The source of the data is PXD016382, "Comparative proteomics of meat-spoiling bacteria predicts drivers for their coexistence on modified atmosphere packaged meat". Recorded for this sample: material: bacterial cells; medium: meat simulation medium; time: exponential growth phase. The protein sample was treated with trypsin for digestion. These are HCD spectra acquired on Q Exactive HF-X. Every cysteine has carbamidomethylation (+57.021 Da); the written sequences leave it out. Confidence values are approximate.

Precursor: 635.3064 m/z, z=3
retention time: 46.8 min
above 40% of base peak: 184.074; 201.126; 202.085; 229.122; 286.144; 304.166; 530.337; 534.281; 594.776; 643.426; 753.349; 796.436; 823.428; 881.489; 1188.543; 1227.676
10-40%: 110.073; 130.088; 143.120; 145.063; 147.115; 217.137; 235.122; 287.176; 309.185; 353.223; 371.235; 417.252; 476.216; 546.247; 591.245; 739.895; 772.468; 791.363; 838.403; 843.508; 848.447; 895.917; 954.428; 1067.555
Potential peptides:
1. IDGISVMPHYTVN(deam)GDER (99%)
Modifications: deamidation on N13 | Elemental formula: C81H126N22O29S | Calculated monoisotopic mass: 1902.8782 Da | Bonds covered: 11 of 16 | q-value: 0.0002 | Protein match: Lipid II isoglutaminyl synthase (glutamine-hydrolyzing) subunit GatD (gatD, A0A2X0RZ09) | Protein positions: 113-129 | Protein's organism: Brochothrix thermosphacta
Identified fragments: H immonium = 110.073, a2 = 201.126, b2 = 229.122, internal-PH = 235.122, b3 = 286.144, y2 = 304.166, y4 = 476.216, y9++ = 546.247, y5 = 591.245, y10++ = 594.776, y13++ = 753.349, y7 = 791.363, y15++ = 838.403, y16++ = 895.917, y8 = 954.428, y10 = 1188.543